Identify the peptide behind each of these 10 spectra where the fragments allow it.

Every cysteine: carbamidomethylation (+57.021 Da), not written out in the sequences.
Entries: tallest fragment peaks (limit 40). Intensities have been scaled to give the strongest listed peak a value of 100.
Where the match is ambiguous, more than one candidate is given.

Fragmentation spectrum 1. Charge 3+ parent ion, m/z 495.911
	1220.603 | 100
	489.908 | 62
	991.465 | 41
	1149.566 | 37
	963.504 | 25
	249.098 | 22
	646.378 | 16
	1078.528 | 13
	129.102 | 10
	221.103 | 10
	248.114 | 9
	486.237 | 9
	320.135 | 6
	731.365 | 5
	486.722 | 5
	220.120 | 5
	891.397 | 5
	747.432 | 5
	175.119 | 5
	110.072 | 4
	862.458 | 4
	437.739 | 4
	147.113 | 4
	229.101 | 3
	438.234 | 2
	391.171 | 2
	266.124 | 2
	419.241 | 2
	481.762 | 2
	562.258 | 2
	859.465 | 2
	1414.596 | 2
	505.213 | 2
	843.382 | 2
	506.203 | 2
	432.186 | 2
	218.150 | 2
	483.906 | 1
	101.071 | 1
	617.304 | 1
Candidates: {"QHAADTSEARPFR": "99%"}
Mods: none
Share of listed intensity explained: 72%
Protein: SPATS2-like protein (SPATS2L, Q9NUQ6)
Identified fragments: {"y11": 1220.603, "parent-H2O+++": 489.908, "y10": 1149.566, "y8": 963.504, "b2-NH3": 249.098, "y5": 646.378, "y9": 1078.528, "b2-H2O": 248.114, "b3-NH3": 320.135, "y1": 175.119, "imm. H": 110.072, "y7": 862.458, "b4-NH3": 391.171, "b2": 266.124, "y3": 419.241, "b5-H2O": 505.213, "b5-NH3": 506.203, "a1": 101.071}

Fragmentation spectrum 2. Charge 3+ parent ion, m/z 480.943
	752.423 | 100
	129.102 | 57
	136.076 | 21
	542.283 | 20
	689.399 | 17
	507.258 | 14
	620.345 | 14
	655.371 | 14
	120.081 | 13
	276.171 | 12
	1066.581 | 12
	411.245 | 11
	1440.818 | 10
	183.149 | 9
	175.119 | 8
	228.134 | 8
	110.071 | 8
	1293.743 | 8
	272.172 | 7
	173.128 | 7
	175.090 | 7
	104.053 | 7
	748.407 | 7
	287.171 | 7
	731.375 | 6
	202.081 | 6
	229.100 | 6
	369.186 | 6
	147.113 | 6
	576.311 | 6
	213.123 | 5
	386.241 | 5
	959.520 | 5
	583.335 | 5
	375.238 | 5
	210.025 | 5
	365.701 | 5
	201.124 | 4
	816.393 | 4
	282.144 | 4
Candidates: {"FKVSGGLPLMHVR": "99%"}
Mods: none
Share of listed intensity explained: 56%
Protein: Intermembrane lipid transfer protein VPS13C (VPS13C, Q709C8)
Identified fragments: {"y6": 752.423, "y4": 542.283, "b7": 689.399, "y5": 655.371, "imm. F": 120.081, "b2": 276.171, "y10": 1066.581, "y3": 411.245, "parent": 1440.818, "y1": 175.119, "internal GGL": 228.134, "imm. H": 110.071, "y12": 1293.743, "imm. M": 104.053, "internal SGG": 202.081, "b6": 576.311, "y11++": 583.335, "b3": 375.238}

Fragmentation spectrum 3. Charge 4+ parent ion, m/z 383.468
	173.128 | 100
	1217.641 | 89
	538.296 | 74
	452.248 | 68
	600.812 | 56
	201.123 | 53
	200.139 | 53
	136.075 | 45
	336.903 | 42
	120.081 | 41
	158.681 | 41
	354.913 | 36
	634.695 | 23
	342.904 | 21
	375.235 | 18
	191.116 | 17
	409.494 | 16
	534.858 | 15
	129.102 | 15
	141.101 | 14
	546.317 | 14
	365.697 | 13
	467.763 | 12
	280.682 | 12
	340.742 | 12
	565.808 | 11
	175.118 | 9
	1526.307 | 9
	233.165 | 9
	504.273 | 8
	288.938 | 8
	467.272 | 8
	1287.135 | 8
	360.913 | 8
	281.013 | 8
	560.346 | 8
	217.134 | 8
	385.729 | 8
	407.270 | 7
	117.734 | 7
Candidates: {"SLLSNLDEVKKER": "99%"}
Mods: none
Share of listed intensity explained: 40%
Protein: Programmed cell death 6-interacting protein (PDCD6IP, Q8WUM4)
Identified fragments: {"a2": 173.128, "y10": 1217.641, "y7++": 452.248, "y10-NH3++": 600.812, "b2": 201.123, "y4++": 280.682, "y9++": 565.808, "y1": 175.118, "y4": 560.346, "y6-H2O++": 385.729}

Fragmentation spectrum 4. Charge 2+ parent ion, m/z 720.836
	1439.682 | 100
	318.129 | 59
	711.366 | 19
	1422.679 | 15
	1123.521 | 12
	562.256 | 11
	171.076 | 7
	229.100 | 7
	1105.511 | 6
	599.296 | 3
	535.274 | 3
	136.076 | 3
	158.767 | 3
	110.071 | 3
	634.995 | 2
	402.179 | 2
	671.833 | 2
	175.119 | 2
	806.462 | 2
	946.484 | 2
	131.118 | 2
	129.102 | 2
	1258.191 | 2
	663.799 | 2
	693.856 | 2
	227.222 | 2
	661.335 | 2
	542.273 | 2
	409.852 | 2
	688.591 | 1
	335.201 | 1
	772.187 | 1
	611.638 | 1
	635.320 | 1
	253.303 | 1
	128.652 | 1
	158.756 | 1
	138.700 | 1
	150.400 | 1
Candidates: {"TESEWENSFALK": "55%"}
Identified fragments: {"b3": 318.129, "y9": 1123.521, "y9-H2O": 1105.511, "y1-H2O": 129.102}

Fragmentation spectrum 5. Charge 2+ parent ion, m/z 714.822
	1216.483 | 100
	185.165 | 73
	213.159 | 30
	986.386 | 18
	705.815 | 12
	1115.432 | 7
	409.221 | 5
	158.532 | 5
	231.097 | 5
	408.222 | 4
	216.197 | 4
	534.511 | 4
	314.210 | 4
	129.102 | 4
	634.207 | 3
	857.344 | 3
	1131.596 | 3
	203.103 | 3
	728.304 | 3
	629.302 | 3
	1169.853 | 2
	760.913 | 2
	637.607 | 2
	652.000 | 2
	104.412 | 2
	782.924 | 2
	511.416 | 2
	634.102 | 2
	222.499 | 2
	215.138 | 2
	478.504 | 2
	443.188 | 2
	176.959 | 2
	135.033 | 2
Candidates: {"KGRTCEECNFK": "60%"}
Identified fragments: {"y7": 986.386, "parent-H2O++": 705.815, "y3": 408.222, "y1-H2O": 129.102}

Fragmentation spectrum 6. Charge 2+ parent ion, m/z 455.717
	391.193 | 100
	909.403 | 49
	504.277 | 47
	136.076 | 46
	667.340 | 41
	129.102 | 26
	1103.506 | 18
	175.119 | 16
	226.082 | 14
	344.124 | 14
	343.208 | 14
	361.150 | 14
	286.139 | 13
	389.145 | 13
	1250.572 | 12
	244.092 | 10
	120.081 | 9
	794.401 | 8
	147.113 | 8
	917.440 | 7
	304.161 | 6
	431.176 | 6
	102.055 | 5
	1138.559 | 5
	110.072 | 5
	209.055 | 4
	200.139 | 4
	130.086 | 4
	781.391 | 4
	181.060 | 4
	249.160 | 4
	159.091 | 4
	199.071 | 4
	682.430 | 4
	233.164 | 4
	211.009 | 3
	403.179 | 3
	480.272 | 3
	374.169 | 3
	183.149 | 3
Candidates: {"ENYLSER": "99%"}
Mods: none
Share of listed intensity explained: 54%
Protein: Trafficking kinesin-binding protein 1 (TRAK1, Q9UPV9)
Identified fragments: {"y3": 391.193, "y4": 504.277, "imm. Y": 136.076, "y5": 667.340, "y1": 175.119, "b2-H2O": 226.082, "b3-H2O": 389.145, "b2": 244.092, "y2": 304.161, "a1": 102.055, "y3-NH3": 374.169}

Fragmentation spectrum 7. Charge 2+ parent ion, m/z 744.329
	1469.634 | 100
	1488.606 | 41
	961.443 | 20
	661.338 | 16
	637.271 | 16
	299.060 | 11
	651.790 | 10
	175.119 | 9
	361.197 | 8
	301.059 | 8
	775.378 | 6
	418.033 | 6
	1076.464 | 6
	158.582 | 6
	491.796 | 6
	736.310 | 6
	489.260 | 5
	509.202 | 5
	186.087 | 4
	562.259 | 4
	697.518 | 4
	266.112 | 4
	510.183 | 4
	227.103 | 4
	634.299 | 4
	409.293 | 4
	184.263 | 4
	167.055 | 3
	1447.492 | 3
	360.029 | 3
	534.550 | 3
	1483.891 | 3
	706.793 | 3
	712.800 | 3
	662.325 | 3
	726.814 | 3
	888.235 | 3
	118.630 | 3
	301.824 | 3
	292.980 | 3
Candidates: {"QGPEDGENTAQWR": "99%"}
Mods: none
Share of listed intensity explained: 27%
Protein: Presenilin-2 (PSEN2, P49810)
Identified fragments: {"y8": 961.443, "y5": 661.338, "y11++": 651.790, "y1": 175.119, "y2": 361.197, "y6": 775.378, "y9": 1076.464, "y3": 489.260, "b5-H2O": 509.202, "b2": 186.087, "b3-NH3": 266.112, "b5-NH3": 510.183}

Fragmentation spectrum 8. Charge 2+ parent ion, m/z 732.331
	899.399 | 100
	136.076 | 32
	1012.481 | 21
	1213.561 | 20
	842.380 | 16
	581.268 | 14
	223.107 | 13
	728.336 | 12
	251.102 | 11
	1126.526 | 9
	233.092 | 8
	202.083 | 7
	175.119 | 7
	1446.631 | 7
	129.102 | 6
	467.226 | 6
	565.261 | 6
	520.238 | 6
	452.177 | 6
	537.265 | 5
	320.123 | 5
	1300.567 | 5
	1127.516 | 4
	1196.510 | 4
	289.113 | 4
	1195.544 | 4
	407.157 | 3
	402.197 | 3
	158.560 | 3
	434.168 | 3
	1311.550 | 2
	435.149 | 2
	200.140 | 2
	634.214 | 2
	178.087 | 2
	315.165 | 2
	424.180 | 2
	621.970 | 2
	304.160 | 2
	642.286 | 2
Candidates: {"YSSNLGNFNYER": "99%"}
Mods: none
Share of listed intensity explained: 88%
Identified fragments: {"y7": 899.399, "imm. Y": 136.076, "y8": 1012.481, "y10": 1213.561, "y6": 842.380, "y4": 581.268, "a2": 223.107, "y5": 728.336, "b2": 251.102, "y9": 1126.526, "b2-H2O": 233.092, "internal SN": 202.083, "y1": 175.119, "y3": 467.226, "b5": 565.261, "b4": 452.177, "a5": 537.265, "b3-H2O": 320.123, "internal SSN": 289.113, "y10-H2O": 1195.544, "internal NYE": 407.157, "internal SSNL": 402.197, "b4-H2O": 434.168, "b4-NH3": 435.149, "internal SNL": 315.165, "a4": 424.180, "y2": 304.160, "y11-NH3++": 642.286}

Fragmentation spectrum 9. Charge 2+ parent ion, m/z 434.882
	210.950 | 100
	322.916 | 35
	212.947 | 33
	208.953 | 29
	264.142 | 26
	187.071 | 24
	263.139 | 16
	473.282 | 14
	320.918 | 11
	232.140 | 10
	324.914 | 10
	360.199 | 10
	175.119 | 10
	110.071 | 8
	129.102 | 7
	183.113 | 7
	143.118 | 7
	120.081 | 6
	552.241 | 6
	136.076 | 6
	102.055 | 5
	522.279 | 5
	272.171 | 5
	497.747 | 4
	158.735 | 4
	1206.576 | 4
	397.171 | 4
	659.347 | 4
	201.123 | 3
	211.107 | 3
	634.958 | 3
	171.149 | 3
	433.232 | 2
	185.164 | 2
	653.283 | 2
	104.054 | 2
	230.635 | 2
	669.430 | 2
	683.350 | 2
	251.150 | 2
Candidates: no peptide assigned

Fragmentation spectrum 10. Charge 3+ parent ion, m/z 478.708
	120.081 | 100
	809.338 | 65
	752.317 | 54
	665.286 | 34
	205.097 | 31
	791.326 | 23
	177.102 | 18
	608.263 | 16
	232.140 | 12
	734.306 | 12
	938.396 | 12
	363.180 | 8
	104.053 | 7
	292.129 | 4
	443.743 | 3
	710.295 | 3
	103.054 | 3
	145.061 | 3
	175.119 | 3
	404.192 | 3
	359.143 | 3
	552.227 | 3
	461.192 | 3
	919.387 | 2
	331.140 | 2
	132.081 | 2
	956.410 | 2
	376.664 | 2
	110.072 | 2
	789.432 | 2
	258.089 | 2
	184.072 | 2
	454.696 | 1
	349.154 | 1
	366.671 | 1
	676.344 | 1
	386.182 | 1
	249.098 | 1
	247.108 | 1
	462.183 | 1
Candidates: unassigned

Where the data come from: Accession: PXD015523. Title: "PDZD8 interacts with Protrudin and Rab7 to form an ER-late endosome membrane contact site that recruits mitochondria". The biological material was derived from Homo sapiens. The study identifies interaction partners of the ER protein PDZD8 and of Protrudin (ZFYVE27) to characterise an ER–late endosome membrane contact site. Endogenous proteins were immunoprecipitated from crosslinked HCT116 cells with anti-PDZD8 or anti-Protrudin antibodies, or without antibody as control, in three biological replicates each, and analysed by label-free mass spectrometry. Digestion of the proteins employed trypsin. Data were collected on Q Exactive Plus. The peak lists were processed by MaxQuant, which moves fragments of known charge to their 1+ m/z.